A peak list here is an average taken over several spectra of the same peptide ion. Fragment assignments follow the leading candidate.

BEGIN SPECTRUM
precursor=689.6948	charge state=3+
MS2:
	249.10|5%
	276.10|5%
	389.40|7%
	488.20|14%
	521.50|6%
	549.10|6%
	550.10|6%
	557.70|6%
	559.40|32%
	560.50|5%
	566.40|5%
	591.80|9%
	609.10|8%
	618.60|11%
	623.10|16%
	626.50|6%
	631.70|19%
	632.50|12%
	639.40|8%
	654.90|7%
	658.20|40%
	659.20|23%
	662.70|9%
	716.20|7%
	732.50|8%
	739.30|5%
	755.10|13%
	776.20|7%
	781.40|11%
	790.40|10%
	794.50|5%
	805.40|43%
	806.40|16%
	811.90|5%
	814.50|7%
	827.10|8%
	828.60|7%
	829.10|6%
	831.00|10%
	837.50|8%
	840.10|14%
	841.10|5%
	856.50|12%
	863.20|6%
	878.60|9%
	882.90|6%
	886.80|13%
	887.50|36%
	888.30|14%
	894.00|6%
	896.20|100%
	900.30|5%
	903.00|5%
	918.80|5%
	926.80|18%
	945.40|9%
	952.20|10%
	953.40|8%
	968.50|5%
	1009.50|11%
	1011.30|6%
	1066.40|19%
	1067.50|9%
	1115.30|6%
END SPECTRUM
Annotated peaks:
| m/z | ion |
|---|---|
| 896.20 | y16++ or b16++ |
| 805.40 | y7 |
| 658.20 | y6 or b5 |
| 887.50 | b16-H2O++ or y16-NH3++ |
| 559.40 | y5 |
| 631.70 | b11++ |
| 1066.40 | y10 |
| 806.40 | y7 isotope |
| 840.10 | b15++ |
| 488.20 | y4 |
| 755.10 | b13++ |
| 1009.50 | y9 |
| 781.40 | b14-H2O++ |
| 790.40 | b14++ |
| 831.00 | b15-H2O++ |
| 952.20 | y8 or b17-H2O++ |
| 1067.50 | y10 isotope |
| 1115.30 | b10 |
| 900.30 | b7 |
| 560.50 | y5 isotope |
| 276.10 | y2 |
| 249.10 | a2 |
Candidate: IYPHFQNTGGFFVAVLEK - confident
PTMs: none | Formula: C100H143N23O25 | Intensity explained: 56% | Cleavages seen: 9 of 17 | Source protein: Multisite-specific tRNA:(cytosine-C(5))-methyltransferase trm4a (trm4a, Q9HGQ2) | Location: 399-416 | Order not shown by the fragments: I1-N7, F12-V13, E17-K18

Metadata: Sample species: Schizosaccharomyces pombe. Acquired with CID fragmentation. Fragment masses are of low resolution, good to about 0.5 m/z.